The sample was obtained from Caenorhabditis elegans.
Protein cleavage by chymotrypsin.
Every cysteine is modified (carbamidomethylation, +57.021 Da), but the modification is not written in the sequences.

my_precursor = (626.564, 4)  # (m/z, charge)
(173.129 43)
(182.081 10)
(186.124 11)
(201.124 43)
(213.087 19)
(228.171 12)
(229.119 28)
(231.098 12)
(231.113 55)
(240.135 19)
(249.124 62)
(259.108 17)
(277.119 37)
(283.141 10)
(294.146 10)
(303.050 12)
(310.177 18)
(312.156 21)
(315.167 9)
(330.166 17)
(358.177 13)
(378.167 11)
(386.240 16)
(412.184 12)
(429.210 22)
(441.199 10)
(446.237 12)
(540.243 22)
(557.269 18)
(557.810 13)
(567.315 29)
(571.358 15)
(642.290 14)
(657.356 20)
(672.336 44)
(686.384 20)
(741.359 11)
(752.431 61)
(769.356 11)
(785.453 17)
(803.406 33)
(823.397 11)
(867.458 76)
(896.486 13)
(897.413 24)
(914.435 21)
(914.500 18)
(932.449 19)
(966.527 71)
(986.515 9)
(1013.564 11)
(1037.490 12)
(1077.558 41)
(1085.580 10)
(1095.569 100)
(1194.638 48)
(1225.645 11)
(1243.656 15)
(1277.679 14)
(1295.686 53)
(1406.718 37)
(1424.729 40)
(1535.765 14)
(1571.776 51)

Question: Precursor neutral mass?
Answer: 2502.227 Da, found by subtracting 1.00728 from the m/z and multiplying the difference by 4.

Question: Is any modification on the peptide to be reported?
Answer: No reportable modification.

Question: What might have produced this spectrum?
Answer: EFVKGENQFETVEVDGKKEKY 0.99

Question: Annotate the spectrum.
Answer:
ion	m/z
int TV-CO	173.129
y1	182.081
int KG	186.124
int TV	201.124
int ET-H2O	213.087
int VK	228.171
int VE	229.119
int ET	231.098
a2	249.124
b2-H2O	259.108
b2	277.119
y2	310.177
int ETV-H2O	312.156
int KGE	315.167
int ETV	330.166
b3-H2O	358.177
int FET	378.167
int KKE	386.240
int KGEN	429.210
y4	567.315
b6-H2O	672.336
y6	752.431
b13++	769.356
y7	867.458
b8-H2O	914.435
b8	932.449
y8	966.527
y9-H2O	1077.558
y9	1095.569
y10	1194.638
y11-H2O	1277.679
y11	1295.686
y12-H2O	1406.718
y12	1424.729

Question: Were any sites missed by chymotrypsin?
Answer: Yes, 2; the enzyme did not cut after F2 and F9.

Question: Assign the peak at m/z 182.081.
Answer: Peak at m/z 182.081, assigned y1: the last residue (Y), charge 1+.

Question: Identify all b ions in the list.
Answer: b2, b8 and b13.

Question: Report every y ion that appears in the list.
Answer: y1, y2, y4, y6, y7, y8, y9, y10, y11 and y12.